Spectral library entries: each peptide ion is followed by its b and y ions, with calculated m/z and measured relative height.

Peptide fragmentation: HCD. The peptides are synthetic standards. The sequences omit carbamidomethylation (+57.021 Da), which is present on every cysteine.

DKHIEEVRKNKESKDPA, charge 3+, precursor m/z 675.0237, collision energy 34
187.108 100 y2
244.129 13 b2
302.135 16 y3
381.188 12 b3
494.272 12 b4
636.357 11 y11²⁺
700.878 7 y12²⁺
752.357 7 b6
765.400 22 y13²⁺
797.421 36 b13²⁺
821.942 41 y14²⁺
861.468 24 b14²⁺
890.471 36 y15²⁺
918.982 61 b15²⁺

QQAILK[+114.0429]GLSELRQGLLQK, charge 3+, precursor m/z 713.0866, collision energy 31
147.113 15 y1
257.124 15 b2
275.171 11 y2
328.162 11 b3
388.255 9 y3
441.246 4 b4
478.306 12 y8²⁺
542.827 4 y9²⁺
558.361 2 y5
586.343 12 y10²⁺
642.885 7 y11²⁺
671.396 95 y12²⁺
686.420 3 y6
792.465 81 y13²⁺
842.521 4 y7
849.007 100 y14²⁺
853.489 3 b7
905.549 30 y15²⁺
932.044 3 b16²⁺
941.068 52 y16²⁺
955.605 4 y8
996.073 3 b17²⁺
1005.097 4 y17²⁺
1084.647 2 y9
1171.679 6 y10
1341.785 6 y12

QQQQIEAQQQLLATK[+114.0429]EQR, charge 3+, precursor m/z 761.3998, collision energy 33
175.119 23 y1
257.124 40 b2
303.178 9 y2
385.183 16 b3
388.206 8 y5²⁺
423.725 5 y6²⁺
432.220 18 y3
513.242 7 b4
626.326 15 b5
674.358 18 y4
755.368 15 b6
775.406 55 y5
826.405 12 b7
846.443 100 y6
954.464 9 b8
959.527 92 y7
1072.611 51 y8
1200.670 18 y9

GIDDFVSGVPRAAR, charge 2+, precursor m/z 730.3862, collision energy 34
171.113 14 b2
175.119 28 y1
246.156 3 y2
286.140 9 b3
317.193 7 y3
363.722 5 y7²⁺
401.167 16 b4
407.238 8 y8²⁺
456.772 8 y9²⁺
530.307 100 y10²⁺
548.235 8 b5
570.347 13 y5
587.820 70 y11²⁺
645.333 12 y12²⁺
647.304 2 b6
669.415 1 y6
701.875 2 y13²⁺
726.437 6 y7
813.469 16 y8
912.537 7 y9
1059.606 2 y10
1285.654 4 b13
1289.660 1 y12

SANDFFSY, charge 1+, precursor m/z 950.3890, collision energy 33
159.076 30 b2
182.081 6 y1
269.113 20 y2
273.119 19 b3
388.146 100 b4
416.182 4 y3
535.215 33 b5
682.283 8 b6
769.315 2 b7

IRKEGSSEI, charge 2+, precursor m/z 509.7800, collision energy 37
132.102 72 y1
270.192 28 b2
336.195 15 b6²⁺
398.287 13 b3
444.233 35 b8²⁺
453.238 42 y8²⁺
527.330 30 b4
584.352 29 b5
671.383 32 b6
758.416 50 b7
887.458 100 b8
905.469 27 y8

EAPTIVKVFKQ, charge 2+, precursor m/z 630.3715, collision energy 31
147.076 23 y1
201.087 5 b2
275.171 10 y2
298.140 5 b3
422.240 7 y3
431.281 3 y7²⁺
481.805 5 y8²⁺
530.332 100 y9²⁺
565.850 5 y10²⁺
649.403 11 y5
748.472 24 y6
838.503 3 b8
861.556 13 y7
962.603 12 y8
985.572 3 b9
1059.656 13 y9

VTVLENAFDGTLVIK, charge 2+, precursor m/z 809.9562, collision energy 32
147.113 48 y1
201.123 79 b2
260.197 52 y2
300.192 21 b3
359.265 17 y3
413.276 12 b4
472.349 12 y4
573.397 6 y5
630.419 58 y6
727.398 14 b7
745.445 38 y7
892.514 77 y8
1077.594 91 y10
1206.636 100 y11
1319.721 64 y12

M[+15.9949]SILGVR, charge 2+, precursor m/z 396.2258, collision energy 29
175.119 16 y1
235.075 16 b2
274.187 2 y2
331.209 65 y3
348.159 18 b3
444.293 100 y4
557.377 37 y5
644.409 30 y6

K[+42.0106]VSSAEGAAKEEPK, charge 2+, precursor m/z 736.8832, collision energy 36
147.113 9 y1
244.166 47 y2
270.181 52 b2
357.213 31 b3
373.208 5 y3
444.245 3 b4
479.746 1 y9²⁺
502.251 12 y4
515.264 2 y10²⁺
558.780 4 y11²⁺
602.296 12 y12²⁺
630.346 19 y5
644.325 2 b6
651.830 2 y13²⁺
701.383 19 y6
772.420 7 y7
829.441 38 y8
958.484 23 y9
1029.521 22 y10
1100.558 4 b11
1116.553 25 y11
1203.585 100 y12
1229.601 10 b12
1302.654 11 y13